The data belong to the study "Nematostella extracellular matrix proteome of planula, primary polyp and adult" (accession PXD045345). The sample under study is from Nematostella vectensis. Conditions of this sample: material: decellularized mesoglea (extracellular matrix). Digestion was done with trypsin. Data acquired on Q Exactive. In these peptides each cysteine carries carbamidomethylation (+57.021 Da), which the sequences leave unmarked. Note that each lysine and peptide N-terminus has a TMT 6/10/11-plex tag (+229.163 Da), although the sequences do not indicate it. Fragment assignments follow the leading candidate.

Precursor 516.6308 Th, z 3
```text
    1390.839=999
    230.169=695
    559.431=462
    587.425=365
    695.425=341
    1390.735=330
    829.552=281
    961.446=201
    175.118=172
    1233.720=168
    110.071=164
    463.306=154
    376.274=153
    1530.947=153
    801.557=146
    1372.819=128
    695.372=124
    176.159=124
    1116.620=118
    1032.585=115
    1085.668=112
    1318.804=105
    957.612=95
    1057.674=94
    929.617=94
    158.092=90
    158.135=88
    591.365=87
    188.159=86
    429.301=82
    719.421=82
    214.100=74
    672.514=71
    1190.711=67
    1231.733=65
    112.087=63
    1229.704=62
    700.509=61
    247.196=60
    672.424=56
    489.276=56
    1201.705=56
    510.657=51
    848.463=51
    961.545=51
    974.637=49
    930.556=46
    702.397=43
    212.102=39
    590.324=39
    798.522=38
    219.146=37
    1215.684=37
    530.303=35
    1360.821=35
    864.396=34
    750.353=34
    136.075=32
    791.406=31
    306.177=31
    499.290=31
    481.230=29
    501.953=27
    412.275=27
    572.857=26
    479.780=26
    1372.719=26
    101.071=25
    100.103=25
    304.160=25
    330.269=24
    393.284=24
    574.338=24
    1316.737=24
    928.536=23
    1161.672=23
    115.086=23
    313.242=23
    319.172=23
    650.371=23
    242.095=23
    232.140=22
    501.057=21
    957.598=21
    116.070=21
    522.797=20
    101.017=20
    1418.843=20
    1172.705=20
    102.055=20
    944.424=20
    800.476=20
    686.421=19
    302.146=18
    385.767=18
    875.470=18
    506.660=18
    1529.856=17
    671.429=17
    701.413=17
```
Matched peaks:
175.118 → y1
232.140 → y2
319.172 → y3
489.276 → y5
590.324 → y6
750.353 → y7
864.396 → y8
961.446 → y9
481.230 → y9++
587.425 → b1
798.522 → b3
479.780 → b4++
530.303 → b5++
1116.620 → b6
1229.704 → b7
1316.737 → b8
158.092 → y1-NH3
302.146 → y3-NH3
944.424 → y9-NH3
559.431 → a1
1201.705 → a7
112.087 → imm R-NH3
230.169 → intact tag
First choice: KPNCTGLSGR
How sure: 99%
Modifications: only the fixed ones | Calculated mass: 1546.8655 Da | Error: +3.2 ppm | Protein's organism: Nematostella vectensis | Neutral mass: 1546.871 Da